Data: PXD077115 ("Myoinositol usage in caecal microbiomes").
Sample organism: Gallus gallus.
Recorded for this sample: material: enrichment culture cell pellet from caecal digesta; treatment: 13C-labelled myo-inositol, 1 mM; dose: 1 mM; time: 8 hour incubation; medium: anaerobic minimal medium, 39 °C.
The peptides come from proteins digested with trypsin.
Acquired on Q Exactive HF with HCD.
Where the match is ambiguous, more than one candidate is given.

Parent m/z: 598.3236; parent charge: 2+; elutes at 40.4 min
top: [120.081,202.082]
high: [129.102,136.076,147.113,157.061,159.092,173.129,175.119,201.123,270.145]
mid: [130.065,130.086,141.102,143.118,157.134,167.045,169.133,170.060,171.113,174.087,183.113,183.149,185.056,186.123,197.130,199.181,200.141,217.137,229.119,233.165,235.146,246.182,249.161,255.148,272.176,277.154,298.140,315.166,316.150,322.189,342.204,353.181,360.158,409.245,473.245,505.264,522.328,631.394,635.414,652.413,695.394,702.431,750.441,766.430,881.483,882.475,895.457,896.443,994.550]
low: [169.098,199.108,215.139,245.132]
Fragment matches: 147.11 -> y1, 246.18 -> y2, 409.25 -> y3, 522.33 -> y4, 635.41 -> y5, 750.44 -> y6, 881.48 -> y7, 202.08 -> b2, 315.17 -> b3, 129.10 -> y1-H2O, 130.09 -> y1-NH3, 185.06 -> b2-NH3, 298.14 -> b3-NH3, 174.09 -> a2, 342.20 -> int(DIL), 360.16 -> int(IMD), 473.25 -> int(IMDI), 505.26 -> int(DILY), 136.08 -> Y immonium
Candidates, best first: {"SNIMDILYVK": "99%"}
Calculated mass: 1194.6318 Da; Precursor error: +0.7 ppm; Intensity explained: 42%; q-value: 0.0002; From protein: Metal transporter (CNNM4, A0A8V0ZES4); Location: 429-438; Organism: Gallus gallus; Precursor neutral mass: 1194.633 Da